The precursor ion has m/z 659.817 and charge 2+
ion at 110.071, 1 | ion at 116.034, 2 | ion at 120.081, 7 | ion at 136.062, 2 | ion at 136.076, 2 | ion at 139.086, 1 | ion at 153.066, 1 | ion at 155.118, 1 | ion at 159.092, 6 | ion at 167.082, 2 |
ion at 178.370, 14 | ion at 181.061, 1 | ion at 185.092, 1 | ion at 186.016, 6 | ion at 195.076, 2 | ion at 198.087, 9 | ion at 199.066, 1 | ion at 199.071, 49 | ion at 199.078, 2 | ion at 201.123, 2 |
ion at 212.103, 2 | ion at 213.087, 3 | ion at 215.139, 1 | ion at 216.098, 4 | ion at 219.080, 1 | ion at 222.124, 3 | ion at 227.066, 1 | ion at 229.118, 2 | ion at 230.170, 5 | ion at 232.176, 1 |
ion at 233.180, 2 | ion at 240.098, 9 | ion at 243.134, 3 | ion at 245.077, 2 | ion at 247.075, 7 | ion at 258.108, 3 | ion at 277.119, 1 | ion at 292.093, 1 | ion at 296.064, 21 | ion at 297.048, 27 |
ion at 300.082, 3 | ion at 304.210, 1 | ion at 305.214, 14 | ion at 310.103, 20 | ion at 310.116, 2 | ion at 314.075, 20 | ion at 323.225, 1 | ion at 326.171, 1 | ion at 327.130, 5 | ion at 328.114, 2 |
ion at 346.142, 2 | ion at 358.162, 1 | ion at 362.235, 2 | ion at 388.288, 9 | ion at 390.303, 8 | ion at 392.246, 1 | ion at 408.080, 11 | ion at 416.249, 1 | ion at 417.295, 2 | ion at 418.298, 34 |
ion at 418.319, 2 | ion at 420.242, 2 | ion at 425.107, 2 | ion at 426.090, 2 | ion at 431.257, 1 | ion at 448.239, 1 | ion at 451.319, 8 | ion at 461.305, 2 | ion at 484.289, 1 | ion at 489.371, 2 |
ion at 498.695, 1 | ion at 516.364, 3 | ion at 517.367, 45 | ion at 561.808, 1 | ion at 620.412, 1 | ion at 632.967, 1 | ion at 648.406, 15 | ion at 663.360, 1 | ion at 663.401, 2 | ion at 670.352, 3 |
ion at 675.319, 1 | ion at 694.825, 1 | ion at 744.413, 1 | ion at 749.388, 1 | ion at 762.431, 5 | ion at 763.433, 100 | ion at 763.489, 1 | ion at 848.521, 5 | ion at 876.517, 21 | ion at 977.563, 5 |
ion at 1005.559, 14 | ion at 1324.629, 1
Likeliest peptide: [+304.2071]-LVMDLEQS[+79.9663]
Confidence: 99%
Other candidates: -
Monoisotopic mass: 1317.6212 Da
Explained intensity: 62%
Bonds covered: 7 of 7
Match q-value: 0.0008
Source protein: Apoptosis-associated speck-like protein containing a CARD (Pycard, Q9EPB4)
Protein positions: 186-193
Species: Mus musculus
What each peak is:
186.02 → y1
314.08 → y2
418.30 → b1
517.37 → b2
648.41 → b3
763.43 → b4
876.52 → b5
1005.56 → b6
216.10 → y2-H3PO4
296.06 → y2-H2O
297.05 → y2-NH3
425.11 → y3-H2O
426.09 → y3-NH3
390.30 → a1
489.37 → a2
620.41 → a3
848.52 → a5
977.56 → a6
201.12 → internal DL-CO
215.14 → internal LE-CO
219.08 → internal MD-CO
229.12 → internal DL
240.10 → internal EQ-H2O
243.13 → internal LE
247.08 → internal MD
258.11 → internal EQ
346.14 → internal VMD
358.16 → internal DLE
305.21 → intact tag

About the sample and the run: Taxon: Mus musculus. Cleaved with trypsin. Run on Orbitrap Fusion Lumos, fragmented with HCD.